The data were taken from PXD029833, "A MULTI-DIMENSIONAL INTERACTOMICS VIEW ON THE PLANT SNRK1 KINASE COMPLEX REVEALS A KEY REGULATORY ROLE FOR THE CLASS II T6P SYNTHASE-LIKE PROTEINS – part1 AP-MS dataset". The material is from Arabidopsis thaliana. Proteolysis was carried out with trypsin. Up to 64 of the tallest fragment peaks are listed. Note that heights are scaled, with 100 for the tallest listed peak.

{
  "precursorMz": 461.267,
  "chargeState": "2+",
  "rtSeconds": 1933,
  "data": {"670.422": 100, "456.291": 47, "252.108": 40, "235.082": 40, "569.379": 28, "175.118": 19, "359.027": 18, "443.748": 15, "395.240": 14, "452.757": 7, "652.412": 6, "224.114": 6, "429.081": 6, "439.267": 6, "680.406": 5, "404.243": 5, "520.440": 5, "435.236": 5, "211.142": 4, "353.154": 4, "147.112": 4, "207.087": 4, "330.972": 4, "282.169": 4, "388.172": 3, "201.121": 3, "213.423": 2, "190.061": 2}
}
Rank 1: NHTLPLAR (prob. 99%)
Formula: C40H68N14O11 | Calculated mass: 920.5192 Da | Intensity explained: 79% | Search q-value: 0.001 | Residues whose order the peaks leave open: P5-A7
Annotation: y6 = 670.422, y4 = 456.291, b2 = 252.108, b2-NH3 = 235.082, y5 = 569.379, y1 = 175.118, y7-H2O++ = 395.240, y6-H2O = 652.412, a2 = 224.114, y4-NH3 = 439.267, y7++ = 404.243, internal LP = 211.142, b3 = 353.154